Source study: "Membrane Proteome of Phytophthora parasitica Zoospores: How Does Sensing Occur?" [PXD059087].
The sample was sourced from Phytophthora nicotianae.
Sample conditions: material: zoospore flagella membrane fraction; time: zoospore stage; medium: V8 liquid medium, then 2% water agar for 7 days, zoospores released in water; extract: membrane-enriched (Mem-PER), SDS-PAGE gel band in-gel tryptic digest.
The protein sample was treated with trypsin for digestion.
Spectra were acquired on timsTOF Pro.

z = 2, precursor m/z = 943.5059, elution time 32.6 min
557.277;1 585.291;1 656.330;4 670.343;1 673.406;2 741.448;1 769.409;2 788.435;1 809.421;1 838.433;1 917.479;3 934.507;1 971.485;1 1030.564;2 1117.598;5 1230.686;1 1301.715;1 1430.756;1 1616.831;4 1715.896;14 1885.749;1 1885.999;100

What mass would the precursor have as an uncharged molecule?
(m/z − 1.00728) × 2 = 1884.997 Da.

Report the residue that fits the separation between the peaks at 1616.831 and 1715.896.
Subtraction gives 99.065, which matches the residue mass of valine (V) (99.068).

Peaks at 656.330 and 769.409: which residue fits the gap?
Gap 113.079: leucine or isoleucine (L/I), residue mass 113.084.

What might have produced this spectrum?
AVVGEEALSLEDHLYLK, near certain, 99%

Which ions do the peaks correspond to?
673.406 y(5)
788.435 y(6)
917.479 y(7)
1030.564 y(8)
1117.598 y(9)
1230.686 y(10)
1301.715 y(11)
1430.756 y(12)
1616.831 y(14)
1715.896 y(15)
585.291 b(6)
656.330 b(7)
769.409 b(8)
838.433 b(9)-H2O
934.507 precursor-H2O++
1885.999 precursor

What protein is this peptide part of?
Vacuolar proton pump subunit B (L916_09363, W2J0F8), residues 416 to 432; the same sequence is also encoded elsewhere (other genes: 1).

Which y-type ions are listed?
y5, y6, y7, y8, y9, y10, y11, y12, y14 and y15.

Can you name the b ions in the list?
b6, b7 and b8.